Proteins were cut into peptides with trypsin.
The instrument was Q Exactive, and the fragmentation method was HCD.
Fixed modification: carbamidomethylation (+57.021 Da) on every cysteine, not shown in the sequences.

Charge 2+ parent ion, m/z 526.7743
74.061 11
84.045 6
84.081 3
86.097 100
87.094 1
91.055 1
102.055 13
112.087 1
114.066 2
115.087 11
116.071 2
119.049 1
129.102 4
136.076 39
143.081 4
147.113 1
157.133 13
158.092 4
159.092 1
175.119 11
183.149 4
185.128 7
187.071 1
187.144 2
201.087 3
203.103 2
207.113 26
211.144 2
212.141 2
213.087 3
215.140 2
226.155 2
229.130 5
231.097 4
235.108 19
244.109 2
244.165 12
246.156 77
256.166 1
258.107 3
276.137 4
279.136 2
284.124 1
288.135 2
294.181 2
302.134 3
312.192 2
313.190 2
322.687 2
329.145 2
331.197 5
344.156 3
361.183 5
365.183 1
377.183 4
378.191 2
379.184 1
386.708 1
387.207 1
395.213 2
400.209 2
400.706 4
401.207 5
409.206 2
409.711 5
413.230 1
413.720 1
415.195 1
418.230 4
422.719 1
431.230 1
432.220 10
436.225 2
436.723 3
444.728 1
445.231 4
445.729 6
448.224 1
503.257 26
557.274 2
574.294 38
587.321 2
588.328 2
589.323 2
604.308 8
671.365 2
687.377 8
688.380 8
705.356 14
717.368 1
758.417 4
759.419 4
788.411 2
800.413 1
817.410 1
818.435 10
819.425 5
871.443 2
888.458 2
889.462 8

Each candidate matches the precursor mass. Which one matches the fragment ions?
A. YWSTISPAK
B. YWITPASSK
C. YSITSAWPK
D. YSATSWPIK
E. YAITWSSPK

The answer is E. Per candidate, the matched b and y ions number 2 for A, 2 for B, 3 for C, 2 for D and 8 for E.

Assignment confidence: near certain
Fragment assignments: y1 at 147.11, y2 at 244.17, y3 at 331.20, y4 at 418.23, y5 at 604.31, y6 at 705.36, y7 at 818.44, b2 at 235.11, y1-18 at 129.10, y2-18 at 226.16, y3-18 at 313.19, y4-17 at 401.21, b4-18 at 431.23, a2 at 207.11, imm(T) at 74.06, imm(K-17) at 84.08, imm(L/I) at 86.10, imm(Y) at 136.08, imm(W) at 159.09